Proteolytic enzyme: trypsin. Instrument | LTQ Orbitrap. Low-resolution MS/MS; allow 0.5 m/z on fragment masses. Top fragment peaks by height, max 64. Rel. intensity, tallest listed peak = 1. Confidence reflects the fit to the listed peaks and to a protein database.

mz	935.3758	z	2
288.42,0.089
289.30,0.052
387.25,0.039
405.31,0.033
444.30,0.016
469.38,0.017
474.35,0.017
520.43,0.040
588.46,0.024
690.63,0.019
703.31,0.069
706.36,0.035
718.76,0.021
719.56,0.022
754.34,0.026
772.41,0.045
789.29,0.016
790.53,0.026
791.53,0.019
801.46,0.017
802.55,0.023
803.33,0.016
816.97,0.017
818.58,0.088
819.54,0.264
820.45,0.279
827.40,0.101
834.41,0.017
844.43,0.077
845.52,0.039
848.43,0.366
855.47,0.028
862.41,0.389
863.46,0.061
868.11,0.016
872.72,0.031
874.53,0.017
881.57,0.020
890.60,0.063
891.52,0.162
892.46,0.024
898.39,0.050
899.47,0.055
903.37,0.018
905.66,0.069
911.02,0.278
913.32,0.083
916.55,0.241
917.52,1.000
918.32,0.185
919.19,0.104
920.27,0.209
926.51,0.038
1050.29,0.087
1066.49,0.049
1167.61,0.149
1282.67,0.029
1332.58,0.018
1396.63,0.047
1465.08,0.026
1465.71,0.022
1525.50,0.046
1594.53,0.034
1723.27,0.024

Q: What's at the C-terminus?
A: Lysine (K)

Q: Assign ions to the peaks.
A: 405.31 [y3 +EEK] | 520.43 [y4 +D] | 706.36 [y5 +W] | 820.45 [y6 +N] | 1066.49 [y8 +MD] | 1167.61 [y9 +T] | 1282.67 [y10 +D] | 1396.63 [y11 +N] | 1525.50 [y12 +E] | 827.40 [y13²⁺ +K] | 474.35 [b4] | 588.46 [b5 +N] | 703.31 [b6 +D] | 1050.29 [b9 +TMD] | 1465.71 [b12 +NWD] | 1594.53 [b13 +E] | 862.41 [b14²⁺ +E] | 387.25 [y3-H2O] | 802.55 [y6-H2O] | 754.34 [y12-H2O²⁺] | 818.58 [y13-H2O²⁺] | 917.52 [b8-H2O] | 1332.58 [b11-H2O] | 926.51 [prec-H2O²⁺] | 918.32 [b8-H2O+i]

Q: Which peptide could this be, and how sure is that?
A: SEKENDTMDNWDEEK
Assignment confidence: near certain, 99%
Other possibilities: nothing close

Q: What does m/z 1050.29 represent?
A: The peak at m/z 1050.29 comes from b9, that is, the first 9 residues (SEKENDTMD), charge 1+.

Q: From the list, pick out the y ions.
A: y3, y4, y5, y6, y8, y9, y10, y11, y12 and y13.